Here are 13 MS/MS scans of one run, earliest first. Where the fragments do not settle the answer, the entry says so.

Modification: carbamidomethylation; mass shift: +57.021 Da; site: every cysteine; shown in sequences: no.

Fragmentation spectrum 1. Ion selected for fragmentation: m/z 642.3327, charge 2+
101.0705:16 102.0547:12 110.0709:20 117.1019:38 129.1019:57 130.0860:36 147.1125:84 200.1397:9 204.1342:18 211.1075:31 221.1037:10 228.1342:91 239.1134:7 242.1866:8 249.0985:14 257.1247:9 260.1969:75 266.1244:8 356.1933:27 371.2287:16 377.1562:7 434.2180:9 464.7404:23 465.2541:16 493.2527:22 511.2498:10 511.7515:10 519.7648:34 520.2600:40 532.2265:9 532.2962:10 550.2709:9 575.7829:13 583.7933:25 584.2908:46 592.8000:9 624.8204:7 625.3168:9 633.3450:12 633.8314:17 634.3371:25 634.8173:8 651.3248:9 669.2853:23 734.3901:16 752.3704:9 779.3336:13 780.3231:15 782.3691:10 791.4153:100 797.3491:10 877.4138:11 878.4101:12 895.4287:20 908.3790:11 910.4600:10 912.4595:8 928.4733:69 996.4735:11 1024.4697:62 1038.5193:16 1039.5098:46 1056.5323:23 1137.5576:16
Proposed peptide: VQQHGTTE(me)EIK
Match confidence: 0.90
Other possibilities: none
Bond coverage: 10 of 10 | Precursor neutral mass: 1282.651 Da
Peaks accounted for:
101.0705 16 immonium Q
102.0547 12 immonium E
110.0709 20 immonium H
117.1019 38 ?
129.1019 57 y1-H2O
130.0860 36 y1-NH3
147.1125 84 y1
200.1397 9 a2
204.1342 18 ?
211.1075 31 b2-NH3
221.1037 10 ?
228.1342 91 b2
239.1134 7 ?
242.1866 8 y2-H2O
249.0985 14 ?
257.1247 9 int(QQ)
260.1969 75 y2
266.1244 8 int(QH)
356.1933 27 b3
371.2287 16 y3-H2O
377.1562 7 ?
434.2180 9 ?
464.7404 23 y8^2
465.2541 16 a4
493.2527 22 b4
511.2498 10 ?
511.7515 10 ?
519.7648 34 y9-H2O^2
520.2600 40 y9-NH3^2
532.2265 9 ?
532.2962 10 y4
550.2709 9 b5
575.7829 13 ?
583.7933 25 y10-H2O^2
584.2908 46 y10-NH3^2
592.8000 9 y10^2
624.8204 7 ?
625.3168 9 ?
633.3450 12 y5
633.8314 17 ?
634.3371 25 ?
634.8173 8 ?
651.3248 9 b6
669.2853 23 ?
734.3901 16 y6
752.3704 9 b7
779.3336 13 ?
780.3231 15 ?
782.3691 10 ?
791.4153 100 y7
797.3491 10 ?
877.4138 11 b8-H2O
878.4101 12 b8-H2O isotope
895.4287 20 b8
908.3790 11 ?
910.4600 10 y8-H2O
912.4595 8 ?
928.4733 69 y8
996.4735 11 a9
1024.4697 62 b9
1038.5193 16 y9-H2O
1039.5098 46 y9-NH3
1056.5323 23 y9
1137.5576 16 b10

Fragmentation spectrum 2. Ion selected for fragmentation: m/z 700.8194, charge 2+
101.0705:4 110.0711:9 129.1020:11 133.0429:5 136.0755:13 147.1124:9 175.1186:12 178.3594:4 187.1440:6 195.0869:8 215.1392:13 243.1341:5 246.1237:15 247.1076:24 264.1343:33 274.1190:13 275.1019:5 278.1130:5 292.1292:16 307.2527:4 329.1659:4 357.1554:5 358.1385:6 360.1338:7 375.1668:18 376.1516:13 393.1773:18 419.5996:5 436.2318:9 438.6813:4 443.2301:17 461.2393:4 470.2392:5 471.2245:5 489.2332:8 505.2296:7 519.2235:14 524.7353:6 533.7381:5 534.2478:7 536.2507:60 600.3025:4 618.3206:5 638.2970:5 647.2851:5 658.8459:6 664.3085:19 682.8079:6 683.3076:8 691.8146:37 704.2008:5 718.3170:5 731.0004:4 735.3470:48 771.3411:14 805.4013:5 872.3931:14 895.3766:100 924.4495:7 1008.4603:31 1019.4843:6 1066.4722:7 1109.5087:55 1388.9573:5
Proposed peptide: QYTICAQP(ox)M(ox)TR
Match confidence: 0.75
Other possibilities: another sequence or form 0.25
Precursor neutral mass: 1399.624 Da
Peaks accounted for:
101.0705 4 a1
110.0711 9 ?
129.1020 11 ?
133.0429 5 immonium C(cam)
136.0755 13 immonium Y
147.1124 9 ?
175.1186 12 y1
178.3594 4 ?
187.1440 6 int(TI-CO)
195.0869 8 ?
215.1392 13 int(TI)
243.1341 5 ?
246.1237 15 ?
247.1076 24 ?
264.1343 33 a2
274.1190 13 b2-H2O
275.1019 5 b2-NH3
278.1130 5 ?
292.1292 16 b2
307.2527 4 ?
329.1659 4 ?
357.1554 5 ?
358.1385 6 ?
360.1338 7 int(CAQ)
375.1668 18 b3-H2O
376.1516 13 b3-NH3
393.1773 18 b3
419.5996 5 ?
436.2318 9 ?
438.6813 4 ?
443.2301 17 ?
461.2393 4 ?
470.2392 5 ?
471.2245 5 ?
489.2332 8 b4-NH3
505.2296 7 ?
519.2235 14 y4-NH3
524.7353 6 ?
533.7381 5 ?
534.2478 7 ?
536.2507 60 y4
600.3025 4 ?
618.3206 5 ?
638.2970 5 ?
647.2851 5 y5-NH3
658.8459 6 ?
664.3085 19 y5
682.8079 6 ?
683.3076 8 ?
691.8146 37 prec-H2O^2
704.2008 5 ?
718.3170 5 y6-NH3
731.0004 4 ?
735.3470 48 y6
771.3411 14 ?
805.4013 5 ?
872.3931 14 ?
895.3766 100 y7
924.4495 7 ?
1008.4603 31 y8
1019.4843 6 ?
1066.4722 7 ?
1109.5087 55 y9
1388.9573 5 ?

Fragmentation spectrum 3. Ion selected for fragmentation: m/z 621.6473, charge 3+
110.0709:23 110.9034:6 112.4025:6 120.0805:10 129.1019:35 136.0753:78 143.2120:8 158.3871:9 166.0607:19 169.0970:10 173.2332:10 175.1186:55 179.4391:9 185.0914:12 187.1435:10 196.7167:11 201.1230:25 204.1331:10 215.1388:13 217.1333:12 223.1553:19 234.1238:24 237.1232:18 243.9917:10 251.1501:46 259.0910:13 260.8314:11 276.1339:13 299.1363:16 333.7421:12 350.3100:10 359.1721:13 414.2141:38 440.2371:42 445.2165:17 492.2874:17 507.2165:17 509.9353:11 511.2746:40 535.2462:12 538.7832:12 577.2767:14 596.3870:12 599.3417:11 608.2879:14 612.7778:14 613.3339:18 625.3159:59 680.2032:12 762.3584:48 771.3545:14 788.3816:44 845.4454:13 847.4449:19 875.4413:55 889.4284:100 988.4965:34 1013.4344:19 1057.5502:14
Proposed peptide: not identified
Precursor neutral mass: 1861.920 Da

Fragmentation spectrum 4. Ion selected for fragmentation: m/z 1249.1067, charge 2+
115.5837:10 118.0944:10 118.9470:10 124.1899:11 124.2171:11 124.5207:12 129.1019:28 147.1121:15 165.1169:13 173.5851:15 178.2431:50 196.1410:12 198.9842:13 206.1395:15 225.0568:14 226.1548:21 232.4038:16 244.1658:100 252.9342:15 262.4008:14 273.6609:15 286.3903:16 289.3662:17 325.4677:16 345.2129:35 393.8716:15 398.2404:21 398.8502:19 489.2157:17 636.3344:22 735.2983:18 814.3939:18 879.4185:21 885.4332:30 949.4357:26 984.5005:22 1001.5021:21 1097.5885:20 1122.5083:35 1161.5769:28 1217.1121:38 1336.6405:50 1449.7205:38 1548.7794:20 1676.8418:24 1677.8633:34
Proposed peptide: unidentified
Precursor neutral mass: 2496.199 Da

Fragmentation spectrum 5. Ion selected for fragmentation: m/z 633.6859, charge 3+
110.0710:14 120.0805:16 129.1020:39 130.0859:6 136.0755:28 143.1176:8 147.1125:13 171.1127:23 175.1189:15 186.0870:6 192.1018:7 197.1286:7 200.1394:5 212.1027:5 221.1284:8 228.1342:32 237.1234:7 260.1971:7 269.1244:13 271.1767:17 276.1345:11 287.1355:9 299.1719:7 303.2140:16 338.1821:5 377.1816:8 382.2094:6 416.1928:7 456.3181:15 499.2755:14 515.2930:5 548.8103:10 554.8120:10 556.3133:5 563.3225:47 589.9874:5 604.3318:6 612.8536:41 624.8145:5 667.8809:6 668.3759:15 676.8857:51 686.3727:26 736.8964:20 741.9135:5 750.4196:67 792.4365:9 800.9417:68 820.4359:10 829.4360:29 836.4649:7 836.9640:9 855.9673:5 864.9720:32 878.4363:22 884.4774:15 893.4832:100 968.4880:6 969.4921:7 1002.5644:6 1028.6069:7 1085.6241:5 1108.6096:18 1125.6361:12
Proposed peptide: IGGATFQVPTE(me)IRPDRK
Match confidence: 0.80
Other possibilities: IGGATFQVPTEIR(me)PDRK 0.05; another sequence or form 0.15
Precursor neutral mass: 1898.036 Da
Peaks accounted for (first sequence):
110.0710 14 ?
120.0805 16 immonium F
129.1020 39 y1-H2O
130.0859 6 y1-NH3
136.0755 28 ?
143.1176 8 a2
147.1125 13 y1
171.1127 23 b2
175.1189 15 ?
186.0870 6 int(GGA)
192.1018 7 ?
197.1286 7 int(VP)
200.1394 5 a3
212.1027 5 ?
221.1284 8 ?
228.1342 32 b3
237.1234 7 ?
260.1971 7 ?
269.1244 13 ?
271.1767 17 a4
276.1345 11 int(FQ)
287.1355 9 int(GGAT)
299.1719 7 b4
303.2140 16 y2
338.1821 5 ?
377.1816 8 int(TFQ)
382.2094 6 b5-H2O
416.1928 7 ?
456.3181 15 ?
499.2755 14 ?
515.2930 5 y4
548.8103 10 ?
554.8120 10 y9-NH3^2
556.3133 5 ?
563.3225 47 y9^2
589.9874 5 ?
604.3318 6 ?
612.8536 41 y10^2
624.8145 5 ?
667.8809 6 y11-H2O^2
668.3759 15 y11-NH3^2
676.8857 51 y11^2
686.3727 26 ?
736.8964 20 ?
741.9135 5 y12-NH3^2
750.4196 67 y12^2
792.4365 9 y13-NH3^2
800.9417 68 y13^2
820.4359 10 ?
829.4360 29 ?
836.4649 7 y14^2
836.9640 9 y14^2 isotope
855.9673 5 y15-H2O^2
864.9720 32 y15^2
878.4363 22 ?
884.4774 15 y16-H2O^2
893.4832 100 y16^2
968.4880 6 ?
969.4921 7 ?
1002.5644 6 ?
1028.6069 7 ?
1085.6241 5 ?
1108.6096 18 y9-NH3
1125.6361 12 y9

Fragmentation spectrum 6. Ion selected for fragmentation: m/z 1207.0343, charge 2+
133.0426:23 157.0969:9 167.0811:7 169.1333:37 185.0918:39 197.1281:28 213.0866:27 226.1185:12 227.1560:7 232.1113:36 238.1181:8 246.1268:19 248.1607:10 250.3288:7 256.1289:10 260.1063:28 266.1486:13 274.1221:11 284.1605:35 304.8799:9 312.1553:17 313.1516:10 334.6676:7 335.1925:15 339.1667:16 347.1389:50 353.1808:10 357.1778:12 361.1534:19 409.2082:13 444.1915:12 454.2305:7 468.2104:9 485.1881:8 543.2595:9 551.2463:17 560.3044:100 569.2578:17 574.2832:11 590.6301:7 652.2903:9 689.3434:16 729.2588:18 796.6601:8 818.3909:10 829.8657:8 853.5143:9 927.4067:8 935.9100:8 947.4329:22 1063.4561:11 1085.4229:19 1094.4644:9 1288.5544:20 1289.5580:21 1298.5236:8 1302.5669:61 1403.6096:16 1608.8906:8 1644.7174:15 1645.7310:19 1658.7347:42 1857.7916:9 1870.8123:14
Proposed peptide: no peptide assigned
Precursor neutral mass: 2412.054 Da

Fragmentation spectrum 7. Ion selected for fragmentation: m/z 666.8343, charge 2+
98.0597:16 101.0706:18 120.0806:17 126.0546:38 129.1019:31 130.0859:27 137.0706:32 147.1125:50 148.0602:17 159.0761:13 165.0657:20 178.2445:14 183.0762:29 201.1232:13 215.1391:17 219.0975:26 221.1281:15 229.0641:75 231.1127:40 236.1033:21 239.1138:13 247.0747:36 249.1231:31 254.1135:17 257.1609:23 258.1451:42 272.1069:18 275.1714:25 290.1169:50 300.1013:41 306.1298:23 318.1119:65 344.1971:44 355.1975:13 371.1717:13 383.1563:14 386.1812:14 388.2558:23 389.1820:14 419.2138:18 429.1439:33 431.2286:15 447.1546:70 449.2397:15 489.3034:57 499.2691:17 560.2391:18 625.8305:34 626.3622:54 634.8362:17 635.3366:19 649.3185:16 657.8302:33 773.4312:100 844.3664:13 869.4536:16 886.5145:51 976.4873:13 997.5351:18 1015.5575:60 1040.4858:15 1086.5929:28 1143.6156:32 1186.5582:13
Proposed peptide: (ac)-M(ox)GAEIFHTLQK
Match confidence: 0.90
Other possibilities: none
Bond coverage: 10 of 10 | Precursor neutral mass: 1331.654 Da
Peaks accounted for:
98.0597 16 ?
101.0706 18 immonium Q
120.0806 17 immonium F
126.0546 38 ?
129.1019 31 y1-H2O
130.0859 27 y1-NH3
137.0706 32 ?
147.1125 50 y1
148.0602 17 ?
159.0761 13 ?
165.0657 20 ?
178.2445 14 ?
183.0762 29 b2-CH4SO
201.1232 13 ?
215.1391 17 int(TL)
219.0975 26 ?
221.1281 15 ?
229.0641 75 b2-H2O
231.1127 40 ?
236.1033 21 ?
239.1138 13 int(HT)
247.0747 36 b2
249.1231 31 ?
254.1135 17 b3-CH4SO
257.1609 23 y2-H2O
258.1451 42 y2-NH3
272.1069 18 ?
275.1714 25 y2
290.1169 50 a3
300.1013 41 b3-H2O
306.1298 23 ?
318.1119 65 b3
344.1971 44 ?
355.1975 13 ?
371.1717 13 ?
383.1563 14 b4-CH4SO
386.1812 14 int(FHT)
388.2558 23 y3
389.1820 14 ?
419.2138 18 ?
429.1439 33 b4-H2O
431.2286 15 ?
447.1546 70 b4
449.2397 15 ?
489.3034 57 y4
499.2691 17 int(IFHT)
560.2391 18 b5
625.8305 34 ?
626.3622 54 y5
634.8362 17 prec-CH4SO^2
635.3366 19 prec-CH4SO^2 isotope
649.3185 16 ?
657.8302 33 prec-H2O^2
773.4312 100 y6
844.3664 13 b7
869.4536 16 ?
886.5145 51 y7
976.4873 13 ?
997.5351 18 ?
1015.5575 60 y8
1040.4858 15 b9-H2O
1086.5929 28 y9
1143.6156 32 y10
1186.5582 13 b10

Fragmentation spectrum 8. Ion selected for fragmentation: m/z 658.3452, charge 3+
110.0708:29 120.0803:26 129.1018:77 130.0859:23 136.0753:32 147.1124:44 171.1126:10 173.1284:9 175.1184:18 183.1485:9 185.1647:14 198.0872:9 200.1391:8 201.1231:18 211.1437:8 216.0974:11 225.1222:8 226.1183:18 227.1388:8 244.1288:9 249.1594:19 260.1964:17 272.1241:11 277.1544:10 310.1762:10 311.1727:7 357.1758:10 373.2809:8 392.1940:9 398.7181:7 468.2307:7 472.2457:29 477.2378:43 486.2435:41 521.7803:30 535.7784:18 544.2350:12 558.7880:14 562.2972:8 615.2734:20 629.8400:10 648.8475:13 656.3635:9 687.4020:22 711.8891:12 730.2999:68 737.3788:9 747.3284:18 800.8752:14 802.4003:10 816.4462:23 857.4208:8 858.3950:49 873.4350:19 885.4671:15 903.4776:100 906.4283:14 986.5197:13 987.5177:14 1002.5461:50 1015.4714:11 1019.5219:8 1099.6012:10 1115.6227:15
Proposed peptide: (ac)-DRETADKLVSEANELIK
Match confidence: 0.70
Other possibilities: another sequence or form 0.30
Precursor neutral mass: 1972.014 Da
Peaks accounted for:
110.0708 29 ?
120.0803 26 ?
129.1018 77 y1-H2O
130.0859 23 y1-NH3
136.0753 32 ?
147.1124 44 y1
171.1126 10 ?
173.1284 9 ?
175.1184 18 ?
183.1485 9 ?
185.1647 14 ?
198.0872 9 ?
200.1391 8 ?
201.1231 18 ?
211.1437 8 ?
216.0974 11 ?
225.1222 8 ?
226.1183 18 ?
227.1388 8 ?
244.1288 9 int(DK)
249.1594 19 ?
260.1964 17 y2
272.1241 11 ?
277.1544 10 ?
310.1762 10 ?
311.1727 7 ?
357.1758 10 int(NEL)
373.2809 8 y3
392.1940 9 ?
398.7181 7 ?
468.2307 7 ?
472.2457 29 ?
477.2378 43 b8-H2O^2
486.2435 41 b8^2
521.7803 30 ?
535.7784 18 b9^2
544.2350 12 b4
558.7880 14 ?
562.2972 8 ?
615.2734 20 b5
629.8400 10 ?
648.8475 13 ?
656.3635 9 ?
687.4020 22 y6
711.8891 12 ?
730.2999 68 b6
737.3788 9 ?
747.3284 18 ?
800.8752 14 b14^2
802.4003 10 ?
816.4462 23 y7
857.4208 8 b15^2
858.3950 49 b7
873.4350 19 ?
885.4671 15 y8-H2O
903.4776 100 y8
906.4283 14 ?
986.5197 13 ?
987.5177 14 ?
1002.5461 50 y9
1015.4714 11 ?
1019.5219 8 ?
1099.6012 10 ?
1115.6227 15 y10

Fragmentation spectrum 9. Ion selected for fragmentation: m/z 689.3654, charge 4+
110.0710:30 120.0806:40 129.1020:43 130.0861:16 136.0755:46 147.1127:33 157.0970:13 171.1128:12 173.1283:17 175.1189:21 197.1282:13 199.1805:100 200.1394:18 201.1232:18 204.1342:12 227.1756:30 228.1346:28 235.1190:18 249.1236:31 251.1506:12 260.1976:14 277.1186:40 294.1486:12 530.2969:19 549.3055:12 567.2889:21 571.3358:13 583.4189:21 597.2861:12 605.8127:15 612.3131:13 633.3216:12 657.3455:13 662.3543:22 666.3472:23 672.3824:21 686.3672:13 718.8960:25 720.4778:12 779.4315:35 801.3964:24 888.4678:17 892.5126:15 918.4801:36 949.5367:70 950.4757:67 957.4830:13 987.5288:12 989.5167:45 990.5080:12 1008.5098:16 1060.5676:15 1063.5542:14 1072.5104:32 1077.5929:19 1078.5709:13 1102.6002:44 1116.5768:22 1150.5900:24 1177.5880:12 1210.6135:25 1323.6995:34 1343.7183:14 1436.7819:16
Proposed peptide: LIYTPHIYLVELNIDGVN(deam)HAAIM(ox)K
Match confidence: 0.90
Other possibilities: none
Bond coverage: 8 of 23 | Precursor neutral mass: 2753.432 Da
Peaks accounted for:
110.0710 30 immonium H
120.0806 40 ?
129.1020 43 y1-H2O
130.0861 16 y1-NH3
136.0755 46 immonium Y
147.1127 33 y1
157.0970 13 ?
171.1128 12 ?
173.1283 17 ?
175.1189 21 ?
197.1282 13 ?
199.1805 100 a2
200.1394 18 ?
201.1232 18 ?
204.1342 12 ?
227.1756 30 b2
228.1346 28 ?
235.1190 18 ?
249.1236 31 ?
251.1506 12 ?
260.1976 14 ?
277.1186 40 y2-NH3
294.1486 12 y2
530.2969 19 ?
549.3055 12 y5
567.2889 21 ?
571.3358 13 ?
583.4189 21 ?
597.2861 12 ?
605.8127 15 ?
612.3131 13 ?
633.3216 12 ?
657.3455 13 ?
662.3543 22 ?
666.3472 23 ?
672.3824 21 ?
686.3672 13 y6
718.8960 25 ?
720.4778 12 ?
779.4315 35 ?
801.3964 24 y7
888.4678 17 ?
892.5126 15 ?
918.4801 36 ?
949.5367 70 ?
950.4757 67 y17-NH3^2
957.4830 13 y9
987.5288 12 ?
989.5167 45 ?
990.5080 12 ?
1008.5098 16 y10-CH4SO
1060.5676 15 ?
1063.5542 14 ?
1072.5104 32 y10
1077.5929 19 ?
1078.5709 13 ?
1102.6002 44 ?
1116.5768 22 ?
1150.5900 24 ?
1177.5880 12 ?
1210.6135 25 ?
1323.6995 34 ?
1343.7183 14 ?
1436.7819 16 ?

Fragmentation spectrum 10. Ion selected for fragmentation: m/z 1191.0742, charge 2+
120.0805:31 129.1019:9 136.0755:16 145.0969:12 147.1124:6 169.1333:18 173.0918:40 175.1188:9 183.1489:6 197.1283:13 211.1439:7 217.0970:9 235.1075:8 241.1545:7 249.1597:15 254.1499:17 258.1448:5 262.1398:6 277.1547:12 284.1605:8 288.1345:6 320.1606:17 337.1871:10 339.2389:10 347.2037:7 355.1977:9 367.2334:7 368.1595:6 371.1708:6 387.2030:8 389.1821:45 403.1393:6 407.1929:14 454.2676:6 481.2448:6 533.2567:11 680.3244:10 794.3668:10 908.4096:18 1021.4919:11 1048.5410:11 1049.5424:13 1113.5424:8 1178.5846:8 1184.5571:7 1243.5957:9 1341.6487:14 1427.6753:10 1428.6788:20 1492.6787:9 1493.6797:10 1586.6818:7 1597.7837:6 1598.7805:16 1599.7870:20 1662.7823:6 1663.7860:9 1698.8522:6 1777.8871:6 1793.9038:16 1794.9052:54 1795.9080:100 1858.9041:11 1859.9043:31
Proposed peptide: LYFGVTICNQYINNFGDVDK as its M+1 isotope
Match confidence: 0.99
Other possibilities: none
Bond coverage: 11 of 19 | Precursor neutral mass: 2380.134 Da (M+1 peak)
Peaks accounted for:
120.0805 31 immonium F
129.1019 9 y1-H2O
136.0755 16 immonium Y
145.0969 12 ?
147.1124 6 y1
169.1333 18 ?
173.0918 40 ?
175.1188 9 ?
183.1489 6 ?
197.1283 13 ?
211.1439 7 ?
217.0970 9 ?
235.1075 8 ?
241.1545 7 ?
249.1597 15 a2
254.1499 17 ?
258.1448 5 int(GVT)
262.1398 6 y2
277.1547 12 b2
284.1605 8 ?
288.1345 6 ?
320.1606 17 ?
337.1871 10 ?
339.2389 10 ?
347.2037 7 ?
355.1977 9 ?
367.2334 7 ?
368.1595 6 int(YFG)
371.1708 6 ?
387.2030 8 ?
389.1821 45 ?
403.1393 6 int(CNQ)
407.1929 14 ?
454.2676 6 ?
481.2448 6 b4
533.2567 11 y5
680.3244 10 y6
794.3668 10 y7
908.4096 18 y8
1021.4919 11 y9
1048.5410 11 ?
1049.5424 13 ?
1113.5424 8 ?
1178.5846 8 ?
1184.5571 7 y10
1243.5957 9 ?
1341.6487 14 ?
1427.6753 10 ?
1428.6788 20 ?
1492.6787 9 ?
1493.6797 10 ?
1586.6818 7 y13
1597.7837 6 ?
1598.7805 16 ?
1599.7870 20 ?
1662.7823 6 ?
1663.7860 9 ?
1698.8522 6 ?
1777.8871 6 ?
1793.9038 16 ?
1794.9052 54 ?
1795.9080 100 ?
1858.9041 11 ?
1859.9043 31 ?

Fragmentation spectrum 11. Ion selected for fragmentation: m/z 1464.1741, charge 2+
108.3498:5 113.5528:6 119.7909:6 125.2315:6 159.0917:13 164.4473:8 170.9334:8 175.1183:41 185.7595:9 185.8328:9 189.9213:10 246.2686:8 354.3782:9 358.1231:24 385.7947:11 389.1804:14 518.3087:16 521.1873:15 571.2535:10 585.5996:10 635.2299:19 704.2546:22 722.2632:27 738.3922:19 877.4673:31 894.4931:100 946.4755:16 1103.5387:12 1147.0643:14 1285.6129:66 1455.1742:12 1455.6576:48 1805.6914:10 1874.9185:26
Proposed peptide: (ac)-AEDYNSWQPYQAYFLDGRYPFVR
Match confidence: 0.40
Other possibilities: another sequence or form 0.60
Precursor neutral mass: 2926.334 Da
Peaks accounted for:
108.3498 5 ?
113.5528 6 ?
119.7909 6 ?
125.2315 6 ?
159.0917 13 immonium W
164.4473 8 ?
170.9334 8 ?
175.1183 41 y1
185.7595 9 ?
185.8328 9 ?
189.9213 10 ?
246.2686 8 ?
354.3782 9 ?
358.1231 24 b3
385.7947 11 ?
389.1804 14 int(QPY)
518.3087 16 y4
521.1873 15 b4
571.2535 10 ?
585.5996 10 ?
635.2299 19 b5
704.2546 22 b6-H2O
722.2632 27 b6
738.3922 19 ?
877.4673 31 y7-NH3
894.4931 100 y7
946.4755 16 y15^2
1103.5387 12 y17^2
1147.0643 14 y18^2
1285.6129 66 y20^2
1455.1742 12 prec-H2O^2
1455.6576 48 prec-NH3^2
1805.6914 10 ?
1874.9185 26 y15-NH3

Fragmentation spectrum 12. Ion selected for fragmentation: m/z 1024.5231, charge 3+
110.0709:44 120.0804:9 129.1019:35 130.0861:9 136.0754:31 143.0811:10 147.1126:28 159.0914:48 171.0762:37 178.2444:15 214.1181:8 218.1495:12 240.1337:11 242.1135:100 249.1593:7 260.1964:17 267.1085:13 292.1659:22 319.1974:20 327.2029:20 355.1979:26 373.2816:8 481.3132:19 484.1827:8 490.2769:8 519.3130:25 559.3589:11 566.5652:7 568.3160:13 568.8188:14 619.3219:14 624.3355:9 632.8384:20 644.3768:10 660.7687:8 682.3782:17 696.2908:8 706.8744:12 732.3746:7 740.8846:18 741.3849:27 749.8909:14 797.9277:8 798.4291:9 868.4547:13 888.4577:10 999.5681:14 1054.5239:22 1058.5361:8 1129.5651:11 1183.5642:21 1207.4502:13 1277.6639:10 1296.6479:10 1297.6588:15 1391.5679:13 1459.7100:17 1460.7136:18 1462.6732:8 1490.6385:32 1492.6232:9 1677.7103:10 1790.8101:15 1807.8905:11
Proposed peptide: (carb)-GAAIYKPAALHEFSLYLEGEWYSLTAK
Match confidence: 0.75
Other possibilities: another sequence or form 0.25
Precursor neutral mass: 3070.547 Da
Peaks accounted for:
110.0709 44 immonium H
120.0804 9 immonium F
129.1019 35 y1-H2O
130.0861 9 y1-NH3
136.0754 31 immonium Y
143.0811 10 ?
147.1126 28 y1
159.0914 48 immonium W
171.0762 37 ?
178.2444 15 ?
214.1181 8 ?
218.1495 12 y2
240.1337 11 int(PAA)
242.1135 100 ?
249.1593 7 ?
260.1964 17 ?
267.1085 13 ?
292.1659 22 ?
319.1974 20 y3
327.2029 20 ?
355.1979 26 ?
373.2816 8 ?
481.3132 19 ?
484.1827 8 ?
490.2769 8 int(PAALH)
519.3130 25 y5
559.3589 11 ?
566.5652 7 ?
568.3160 13 ?
568.8188 14 b11^2
619.3219 14 int(PAALHE)
624.3355 9 b12-H2O^2
632.8384 20 ?
644.3768 10 ?
660.7687 8 ?
682.3782 17 y6
696.2908 8 ?
706.8744 12 b13^2
732.3746 7 ?
740.8846 18 ?
741.3849 27 b14-H2O^2
749.8909 14 ?
797.9277 8 b15-H2O^2
798.4291 9 b15-H2O^2 isotope
868.4547 13 y7
888.4577 10 b16^2
999.5681 14 b10
1054.5239 22 y9
1058.5361 8 ?
1129.5651 11 ?
1183.5642 21 y10
1207.4502 13 ?
1277.6639 10 ?
1296.6479 10 y11
1297.6588 15 y11 isotope
1391.5679 13 ?
1459.7100 17 y12
1460.7136 18 y12 isotope
1462.6732 8 ?
1490.6385 32 ?
1492.6232 9 ?
1677.7103 10 ?
1790.8101 15 ?
1807.8905 11 ?

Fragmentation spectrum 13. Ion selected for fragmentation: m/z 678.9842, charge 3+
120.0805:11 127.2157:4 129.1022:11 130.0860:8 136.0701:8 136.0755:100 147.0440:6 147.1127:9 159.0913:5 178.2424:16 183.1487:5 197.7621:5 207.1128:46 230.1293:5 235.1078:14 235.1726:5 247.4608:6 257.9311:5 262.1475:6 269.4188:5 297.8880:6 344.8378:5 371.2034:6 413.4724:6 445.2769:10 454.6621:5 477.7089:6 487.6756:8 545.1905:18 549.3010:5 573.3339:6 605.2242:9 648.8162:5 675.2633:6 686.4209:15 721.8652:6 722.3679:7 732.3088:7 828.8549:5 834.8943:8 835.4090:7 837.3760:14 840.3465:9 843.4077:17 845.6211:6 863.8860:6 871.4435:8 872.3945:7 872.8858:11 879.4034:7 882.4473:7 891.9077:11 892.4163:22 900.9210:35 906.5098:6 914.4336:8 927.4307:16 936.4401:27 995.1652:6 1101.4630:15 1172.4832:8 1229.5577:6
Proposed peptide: YADNETLEDFILQAGGLK + a potassium ion in place of a proton (+37.956 Da) (site open)
Match confidence: 0.40
Other possibilities: another sequence or form 0.60
Precursor neutral mass: 2033.931 Da
Peaks accounted for:
120.0805 11 immonium F
127.2157 4 ?
129.1022 11 y1-H2O
130.0860 8 y1-NH3
136.0701 8 ?
136.0755 100 immonium Y
147.0440 6 ?
147.1127 9 y1
159.0913 5 ?
178.2424 16 ?
183.1487 5 ?
197.7621 5 ?
207.1128 46 a2
230.1293 5 ?
235.1078 14 b2
235.1726 5 ?
247.4608 6 ?
257.9311 5 ?
262.1475 6 ?
269.4188 5 ?
297.8880 6 ?
344.8378 5 ?
371.2034 6 ?
413.4724 6 ?
445.2769 10 y5
454.6621 5 ?
477.7089 6 ?
487.6756 8 ?
545.1905 18 ?
549.3010 5 ?
573.3339 6 y6
605.2242 9 ?
648.8162 5 ?
675.2633 6 ?
686.4209 15 y7
721.8652 6 y13^2
722.3679 7 y13^2 isotope
732.3088 7 ?
828.8549 5 ?
834.8943 8 y15-NH3^2
835.4090 7 ?
837.3760 14 ?
840.3465 9 ?
843.4077 17 y15^2
845.6211 6 ?
863.8860 6 ?
871.4435 8 ?
872.3945 7 ?
872.8858 11 ?
879.4034 7 ?
882.4473 7 ?
891.9077 11 y16-H2O^2
892.4163 22 y16-NH3^2
900.9210 35 y16^2
906.5098 6 ?
914.4336 8 ?
927.4307 16 y17-H2O^2
936.4401 27 y17^2
995.1652 6 ?
1101.4630 15 ?
1172.4832 8 ?
1229.5577 6 ?

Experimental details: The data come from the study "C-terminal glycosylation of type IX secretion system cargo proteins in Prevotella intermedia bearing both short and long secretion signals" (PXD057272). Source organism: Prevotella intermedia ATCC 25611 = DSM 20706. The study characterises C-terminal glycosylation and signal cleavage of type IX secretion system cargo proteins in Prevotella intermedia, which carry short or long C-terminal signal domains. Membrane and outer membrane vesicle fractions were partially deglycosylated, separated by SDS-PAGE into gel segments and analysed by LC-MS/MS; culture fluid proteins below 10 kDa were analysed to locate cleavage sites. Conditions of this sample: strain: ATCC 25611; medium: brain-heart infusion and tryptic soy broth with hemin, vitamin K and cysteine; time: 24 h growth. The protein sample was treated with trypsin for digestion. Data acquired on Orbitrap Fusion Lumos.